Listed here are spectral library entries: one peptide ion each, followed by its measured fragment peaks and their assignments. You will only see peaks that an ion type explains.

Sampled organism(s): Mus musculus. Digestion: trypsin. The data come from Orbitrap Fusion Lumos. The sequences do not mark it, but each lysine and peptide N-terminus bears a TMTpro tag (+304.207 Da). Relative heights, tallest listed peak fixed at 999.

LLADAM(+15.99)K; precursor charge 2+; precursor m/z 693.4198
305.21	683	intact tag
390.30	390	a1
418.30	999	b1
451.32	741	y1
503.39	68	a2
531.38	412	b2
534.36	201	y2-CH4SO
598.35	59	y2
602.42	252	b3
605.39	440	y3-CH4SO
661.42	334	prec-CH4SO++
669.39	157	y3
689.45	108	a4
717.45	572	b4
720.42	191	y4-CH4SO
788.48	194	b5
791.46	209	y5-CH4SO
871.52	74	b6-CH4SO
904.54	187	y6-CH4SO
Match probability: 0.99